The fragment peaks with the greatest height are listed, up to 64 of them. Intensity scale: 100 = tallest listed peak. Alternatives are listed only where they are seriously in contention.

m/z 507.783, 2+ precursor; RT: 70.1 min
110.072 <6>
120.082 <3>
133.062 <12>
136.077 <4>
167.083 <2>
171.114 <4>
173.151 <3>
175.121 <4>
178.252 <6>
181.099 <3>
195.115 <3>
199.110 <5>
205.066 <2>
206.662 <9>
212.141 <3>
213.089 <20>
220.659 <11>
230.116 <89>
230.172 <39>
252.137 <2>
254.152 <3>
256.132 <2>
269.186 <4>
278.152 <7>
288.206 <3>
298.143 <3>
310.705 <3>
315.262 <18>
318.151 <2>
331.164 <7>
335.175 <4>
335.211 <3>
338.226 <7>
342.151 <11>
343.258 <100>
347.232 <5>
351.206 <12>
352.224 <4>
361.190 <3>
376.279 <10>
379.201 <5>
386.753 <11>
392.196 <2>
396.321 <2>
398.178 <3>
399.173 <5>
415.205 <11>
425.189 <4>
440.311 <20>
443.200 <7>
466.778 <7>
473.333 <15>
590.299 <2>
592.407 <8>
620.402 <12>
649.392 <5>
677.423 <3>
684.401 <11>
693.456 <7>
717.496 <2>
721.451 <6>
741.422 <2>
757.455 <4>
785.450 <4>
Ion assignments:
133.06 → y1
230.12 → y2
331.16 → y3
343.26 → b1
440.31 → b2
684.40 → b4
785.45 → b5
213.09 → y2-NH3
620.40 → b4-CH4SO
721.45 → b5-CH4SO
315.26 → a1
757.46 → a5
171.11 → int TP-CO
181.10 → int TP-H2O
195.12 → int PP
199.11 → int TP
342.15 → int PPM(ox)
443.20 → int PPM(ox)T
230.17 → cleaved tag
Putative IDs:
- (tmt)-LPPM(ox)TPN: strong
Intensity explained: 62%
Cleavages seen: 5 of 6
Protein's organism: Desulfitobacterium hafniense
Residues the ladder does not order: P3-M4

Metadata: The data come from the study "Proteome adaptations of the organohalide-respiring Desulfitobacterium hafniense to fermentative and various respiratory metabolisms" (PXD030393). organism=Desulfitobacterium hafniense DCB-2. Sample conditions: strain: DCB-2; material: cells; extract: OFF-Gel peptide fraction; fraction: 05. Proteolysis: trypsin. The spectra come from Orbitrap Fusion Lumos, and fragmentation was by HCD.